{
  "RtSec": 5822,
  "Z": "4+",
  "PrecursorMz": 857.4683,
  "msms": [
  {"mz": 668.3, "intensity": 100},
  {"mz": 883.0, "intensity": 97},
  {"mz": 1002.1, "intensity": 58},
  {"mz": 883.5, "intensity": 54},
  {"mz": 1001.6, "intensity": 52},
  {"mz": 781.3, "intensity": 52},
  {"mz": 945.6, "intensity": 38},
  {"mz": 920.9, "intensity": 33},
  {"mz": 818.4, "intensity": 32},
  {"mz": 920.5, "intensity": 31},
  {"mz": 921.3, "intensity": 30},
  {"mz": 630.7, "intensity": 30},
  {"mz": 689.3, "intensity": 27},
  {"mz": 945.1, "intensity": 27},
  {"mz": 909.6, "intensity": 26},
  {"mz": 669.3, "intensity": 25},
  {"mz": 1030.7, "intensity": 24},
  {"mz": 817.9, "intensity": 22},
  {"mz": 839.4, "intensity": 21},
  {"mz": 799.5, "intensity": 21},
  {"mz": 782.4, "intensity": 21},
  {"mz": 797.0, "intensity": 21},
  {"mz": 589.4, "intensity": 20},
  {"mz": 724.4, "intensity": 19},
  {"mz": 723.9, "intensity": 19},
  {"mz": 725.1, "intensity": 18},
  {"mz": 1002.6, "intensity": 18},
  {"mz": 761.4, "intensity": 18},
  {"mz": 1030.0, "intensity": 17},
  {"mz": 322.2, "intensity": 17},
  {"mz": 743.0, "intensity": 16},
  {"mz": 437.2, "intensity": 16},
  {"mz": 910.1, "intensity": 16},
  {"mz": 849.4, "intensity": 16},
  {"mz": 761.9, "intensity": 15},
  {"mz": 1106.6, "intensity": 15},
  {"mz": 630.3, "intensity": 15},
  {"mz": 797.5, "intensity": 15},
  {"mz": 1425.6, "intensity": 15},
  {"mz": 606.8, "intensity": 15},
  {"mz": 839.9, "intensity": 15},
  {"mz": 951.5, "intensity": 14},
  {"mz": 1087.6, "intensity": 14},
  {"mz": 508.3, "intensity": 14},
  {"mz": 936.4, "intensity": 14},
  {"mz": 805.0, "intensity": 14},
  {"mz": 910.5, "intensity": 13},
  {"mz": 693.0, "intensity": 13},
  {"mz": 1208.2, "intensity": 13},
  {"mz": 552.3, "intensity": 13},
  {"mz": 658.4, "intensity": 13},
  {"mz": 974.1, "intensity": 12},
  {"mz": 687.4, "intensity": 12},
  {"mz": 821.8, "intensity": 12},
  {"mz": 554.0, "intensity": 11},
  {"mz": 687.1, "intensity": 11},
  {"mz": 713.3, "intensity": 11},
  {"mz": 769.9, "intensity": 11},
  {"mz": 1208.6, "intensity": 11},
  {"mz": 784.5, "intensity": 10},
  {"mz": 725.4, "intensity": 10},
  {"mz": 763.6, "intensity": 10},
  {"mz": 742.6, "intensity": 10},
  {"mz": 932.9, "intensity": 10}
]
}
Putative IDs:
  [+304.2071]-IPK[+304.2071]PVVAAVNGYALGGGC[+57.0215]ELALC[+57.0215]ADFR: near certain
PTMs: a TMTpro tag on the N-terminus, a TMTpro tag on K3, carbamidomethylation on C18 and carbamidomethylation on C23; Elemental formula: C141[13C]14H250N36[15N]4O42S2; Calculated monoisotopic mass: 3425.8449 Da; Mass error: -0.2 ppm; Explained intensity: 33%; Backbone bonds with an ion: 13 of 26; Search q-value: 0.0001; Species: Streptomyces formicae; Measured neutral mass: 3425.844 Da
Fragment assignments: y2+ (322.2) | y3+ (437.2) | y4+ (508.3) | y5+ (668.3) | y5+ M+1 (669.3) | b8++ (693.0) | y13++ (713.3) | b9++ (742.6) | y14++ (769.9) | y6+ (781.3) | y6+ M+1 (782.4) | b10++ (799.5) | b12++ (909.6) | b13++ (945.6) | b14++ (1002.1) | b15++ (1030.0) | b17++ (1087.6) | y13+ (1425.6)

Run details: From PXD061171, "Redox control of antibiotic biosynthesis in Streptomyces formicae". Origin (species): Streptomyces formicae. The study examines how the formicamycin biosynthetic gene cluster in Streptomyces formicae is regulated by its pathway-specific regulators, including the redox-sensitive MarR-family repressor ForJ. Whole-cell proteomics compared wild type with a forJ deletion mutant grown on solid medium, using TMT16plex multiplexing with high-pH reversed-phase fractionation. Experimental condition: material: whole-cell biomass; medium: SFM agar; time: 5 days growth. Digestion: trypsin. Fragment spectra were generated by CID and measured on Orbitrap Eclipse. Expect fragment mass errors of up to 0.5 m/z.